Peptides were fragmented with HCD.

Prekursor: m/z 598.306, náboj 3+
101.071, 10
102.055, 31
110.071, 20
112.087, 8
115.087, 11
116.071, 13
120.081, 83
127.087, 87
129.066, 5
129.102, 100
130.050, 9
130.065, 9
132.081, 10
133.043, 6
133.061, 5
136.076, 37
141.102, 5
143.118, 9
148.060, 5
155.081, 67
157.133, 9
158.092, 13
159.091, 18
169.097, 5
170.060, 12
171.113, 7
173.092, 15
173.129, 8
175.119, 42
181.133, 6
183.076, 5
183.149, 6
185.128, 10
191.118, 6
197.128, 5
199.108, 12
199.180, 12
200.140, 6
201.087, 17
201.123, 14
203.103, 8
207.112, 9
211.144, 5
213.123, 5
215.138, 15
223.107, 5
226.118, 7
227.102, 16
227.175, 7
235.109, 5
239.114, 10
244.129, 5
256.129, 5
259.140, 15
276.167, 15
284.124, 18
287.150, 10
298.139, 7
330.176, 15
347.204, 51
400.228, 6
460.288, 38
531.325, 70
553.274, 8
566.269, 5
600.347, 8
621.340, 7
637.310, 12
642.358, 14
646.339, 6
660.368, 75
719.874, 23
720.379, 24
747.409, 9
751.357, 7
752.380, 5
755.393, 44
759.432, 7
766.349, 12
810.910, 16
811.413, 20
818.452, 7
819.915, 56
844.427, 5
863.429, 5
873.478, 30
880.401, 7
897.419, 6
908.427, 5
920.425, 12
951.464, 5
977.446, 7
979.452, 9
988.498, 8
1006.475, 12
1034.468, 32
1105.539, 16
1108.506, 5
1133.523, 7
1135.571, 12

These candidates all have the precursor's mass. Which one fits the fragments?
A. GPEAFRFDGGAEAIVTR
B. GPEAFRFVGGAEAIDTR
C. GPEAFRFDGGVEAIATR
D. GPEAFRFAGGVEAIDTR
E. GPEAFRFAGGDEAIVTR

Option C, GPEAFRFDGGVEAIATR.

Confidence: very strong
Assigned peaks:
102.06,Imm-E
112.09,Imm-R-17
120.08,Imm-F
127.09,a(2)
155.08,b(2)
157.13,int(AI-28)
158.09,y(1)-17
173.09,int(AT)
175.12,y(1)
183.08,int(EA-18)
185.13,int(AI)
199.11,int(PE-28)
201.09,int(EA)
227.10,int(PE)
256.13,a(3)
259.14,y(2)-17
276.17,y(2)
284.12,b(3)
298.14,int(PEA)
330.18,y(3)-17
347.20,y(3)
460.29,y(4)
531.33,y(5)
566.27,int(FRFD)
642.36,y(6)-18
646.34,y(12)^2+
660.37,y(6)
719.87,y(13)^2+
720.38,y(13)^2+ isotope
755.39,y(14)^2+
759.43,y(7)
810.91,y(15)-18^2+
811.41,y(15)-18^2+ isotope
819.92,y(15)^2+
873.48,y(9)
920.43,b(8)
977.45,b(9)
988.50,y(10)
1006.48,a(10)
1034.47,b(10)
1135.57,y(11)